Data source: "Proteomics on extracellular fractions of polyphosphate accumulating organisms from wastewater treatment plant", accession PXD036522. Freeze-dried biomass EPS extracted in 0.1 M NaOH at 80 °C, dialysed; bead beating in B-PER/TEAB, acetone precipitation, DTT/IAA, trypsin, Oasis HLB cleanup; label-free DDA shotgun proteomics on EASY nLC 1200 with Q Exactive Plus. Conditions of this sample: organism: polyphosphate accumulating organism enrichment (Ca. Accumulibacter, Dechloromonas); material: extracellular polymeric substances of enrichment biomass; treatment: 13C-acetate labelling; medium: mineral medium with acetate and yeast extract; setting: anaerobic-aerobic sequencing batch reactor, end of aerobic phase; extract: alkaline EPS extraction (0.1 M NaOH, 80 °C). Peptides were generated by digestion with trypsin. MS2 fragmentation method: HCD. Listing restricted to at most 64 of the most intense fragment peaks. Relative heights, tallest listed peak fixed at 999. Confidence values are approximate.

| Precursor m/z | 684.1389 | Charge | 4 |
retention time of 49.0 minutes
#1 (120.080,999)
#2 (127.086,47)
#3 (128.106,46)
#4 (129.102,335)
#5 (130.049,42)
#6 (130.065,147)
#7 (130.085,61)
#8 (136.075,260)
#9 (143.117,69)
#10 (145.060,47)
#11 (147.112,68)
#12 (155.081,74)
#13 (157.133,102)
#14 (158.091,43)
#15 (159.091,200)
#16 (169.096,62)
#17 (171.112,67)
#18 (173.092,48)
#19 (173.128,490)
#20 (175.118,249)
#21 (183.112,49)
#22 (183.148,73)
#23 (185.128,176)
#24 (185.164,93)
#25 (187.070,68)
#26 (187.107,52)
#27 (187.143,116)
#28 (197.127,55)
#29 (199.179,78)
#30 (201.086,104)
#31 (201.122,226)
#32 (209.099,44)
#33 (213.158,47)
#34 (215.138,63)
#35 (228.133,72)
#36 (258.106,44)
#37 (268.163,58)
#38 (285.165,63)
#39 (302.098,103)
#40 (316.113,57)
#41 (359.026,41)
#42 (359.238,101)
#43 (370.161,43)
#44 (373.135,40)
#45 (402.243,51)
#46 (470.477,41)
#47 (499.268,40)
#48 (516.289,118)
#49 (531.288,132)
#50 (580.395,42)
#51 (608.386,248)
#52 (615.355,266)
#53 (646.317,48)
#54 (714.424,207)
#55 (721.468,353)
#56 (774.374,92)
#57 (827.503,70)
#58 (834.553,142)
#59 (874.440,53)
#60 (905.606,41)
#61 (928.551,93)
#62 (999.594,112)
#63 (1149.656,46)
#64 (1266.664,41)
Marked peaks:
175.118: y1 +R
402.243: y3 +NI
516.289: y4 +N
615.355: y5 +V
714.424: y6 +V
827.503: y7 +L
928.551: y8 +T
999.594: y9 +A
285.165: b3 +AGR
608.386: b6 +PLL
721.468: b7 +I
834.553: b8 +I
1149.656: b11 +AED
158.091: y1-NH3
499.268: y4-NH3
580.395: a6
258.106: GEA internal
302.098: DGE internal
316.113: AED internal
373.135: DGEA internal
Call: AGRPLLIIAEDVDGEALATLVVNNIR with an M+1 precursor
Estimated confidence: confident
Alternative assignments: none
Elemental formula: C120H206N34O38
Bonds covered: 13 of 25
Observed mass: 2732.526 Da (M+1 peak)
Stretches of unproven order: A1-R3, P4-L6, A9-D11, V12-L17, N24-I25